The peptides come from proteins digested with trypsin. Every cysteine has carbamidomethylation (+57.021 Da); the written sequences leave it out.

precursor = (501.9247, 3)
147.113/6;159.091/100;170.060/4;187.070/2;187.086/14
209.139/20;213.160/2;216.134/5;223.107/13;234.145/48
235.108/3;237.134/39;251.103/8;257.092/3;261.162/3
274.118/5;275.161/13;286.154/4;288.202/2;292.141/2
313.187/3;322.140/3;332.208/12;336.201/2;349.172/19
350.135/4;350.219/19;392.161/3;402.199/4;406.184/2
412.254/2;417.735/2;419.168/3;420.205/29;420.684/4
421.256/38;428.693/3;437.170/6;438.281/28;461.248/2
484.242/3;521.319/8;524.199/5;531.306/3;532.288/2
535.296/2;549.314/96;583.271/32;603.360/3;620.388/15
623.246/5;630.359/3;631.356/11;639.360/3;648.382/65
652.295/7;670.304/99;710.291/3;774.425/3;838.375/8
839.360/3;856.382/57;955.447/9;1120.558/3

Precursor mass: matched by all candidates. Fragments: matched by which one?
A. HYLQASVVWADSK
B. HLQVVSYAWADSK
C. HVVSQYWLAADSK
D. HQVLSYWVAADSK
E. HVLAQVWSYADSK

E
Match counts for b and y ions: 4 for A, 4 for B, 6 for C, 4 for D and 18 for E.

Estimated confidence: secure
Explained peaks: imm(W) = 159.091; y(6) = 670.304; b(5) = 549.314; b(6) = 648.382; y(7) = 856.382; y(2) = 234.145; b(2) = 237.134; b(4) = 421.256; y(5) = 583.271; y(4) = 420.205; a(2) = 209.139; b(3) = 350.219; y(3) = 349.172; a(6) = 620.388; int SY-CO = 223.107; b(5)++ = 275.161; b(3)-H2O = 332.208; b(6)-NH3 = 631.356; y(8) = 955.447; a(5) = 521.319; int SY = 251.103; y(7)-H2O = 838.375; y(6)-H2O = 652.295; y(1) = 147.113; int SYAD = 437.170; int WS = 274.118; y(2)-H2O = 216.134; y(4)-H2O = 402.199; int VW = 286.154; int YAD = 350.135; int LAQ = 313.187; y(7)++ = 428.693; int SYA = 322.140; b(5)-H2O = 531.306; y(7)-NH3 = 839.360; int YA = 235.108; b(7)++ = 417.735; b(5)-NH3 = 532.288; int AD = 187.070; int VLAQ = 412.254; b(8)++ = 461.248; y(5)++ = 292.141; int VL = 213.160